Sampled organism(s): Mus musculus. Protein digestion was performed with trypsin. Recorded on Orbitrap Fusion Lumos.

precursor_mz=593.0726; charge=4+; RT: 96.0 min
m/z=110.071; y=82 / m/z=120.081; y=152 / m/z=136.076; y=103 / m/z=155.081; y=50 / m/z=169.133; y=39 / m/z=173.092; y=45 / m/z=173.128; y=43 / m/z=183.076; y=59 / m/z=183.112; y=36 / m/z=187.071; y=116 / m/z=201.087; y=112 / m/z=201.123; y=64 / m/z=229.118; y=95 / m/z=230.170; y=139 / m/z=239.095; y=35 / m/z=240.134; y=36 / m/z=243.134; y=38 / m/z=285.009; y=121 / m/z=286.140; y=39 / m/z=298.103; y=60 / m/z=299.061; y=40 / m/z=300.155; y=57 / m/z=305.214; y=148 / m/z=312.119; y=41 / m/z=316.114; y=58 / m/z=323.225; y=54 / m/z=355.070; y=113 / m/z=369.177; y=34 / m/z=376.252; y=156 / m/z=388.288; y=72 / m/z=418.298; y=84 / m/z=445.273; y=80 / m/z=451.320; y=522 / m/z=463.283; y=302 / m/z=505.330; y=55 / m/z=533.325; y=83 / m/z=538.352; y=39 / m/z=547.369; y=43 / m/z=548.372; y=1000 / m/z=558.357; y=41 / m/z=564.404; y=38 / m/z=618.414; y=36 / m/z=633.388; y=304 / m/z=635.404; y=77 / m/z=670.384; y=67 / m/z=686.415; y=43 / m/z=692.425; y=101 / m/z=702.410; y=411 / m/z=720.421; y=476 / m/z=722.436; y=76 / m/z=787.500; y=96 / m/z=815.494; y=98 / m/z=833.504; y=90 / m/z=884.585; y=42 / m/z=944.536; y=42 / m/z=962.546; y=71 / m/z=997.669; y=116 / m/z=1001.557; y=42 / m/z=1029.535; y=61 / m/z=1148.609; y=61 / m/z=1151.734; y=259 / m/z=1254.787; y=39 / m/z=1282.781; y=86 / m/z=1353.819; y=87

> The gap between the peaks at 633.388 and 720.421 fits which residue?
A gap of 87.033 fits serine (S), residue mass 87.032.

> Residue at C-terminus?
K, that is, lysine.

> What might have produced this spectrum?
1) [+304.2071]-ASLGSLEGEVEAEASSPK[+304.2071]: 99%

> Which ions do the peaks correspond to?
EA-CO internal (173.092) | SL-CO internal (173.128) | EA-H2O internal (183.076) | SL-H2O internal (183.112) | EG internal (187.071) | EA internal (201.087) | SL internal (201.123) | EV internal (229.118) | LE internal (243.134) | GEV internal (286.140) | EGE-H2O internal (298.103) | LEG internal (300.155) | intact tag (305.214) | EGE internal (316.114) | b1 (376.252) | b2-H2O (445.273) | y1 (451.320) | b2 (463.283) | y2 (548.372) | b3-H2O (558.357) | b4 (633.388) | y3 (635.404) | a5 (692.425) | b5-H2O (702.410) | b5 (720.421) | y4 (722.436) | b6-H2O (815.494) | b6 (833.504) | b7-H2O (944.536) | b7 (962.546) | b8-H2O (1001.557) | b9 (1148.609)

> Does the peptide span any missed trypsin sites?
Missed sites: 0.

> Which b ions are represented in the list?
b1, b2, b4, b5, b6, b7 and b9.

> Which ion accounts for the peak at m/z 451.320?
m/z 451.320 is assigned as y1, that is, the last residue (K), charge 1+.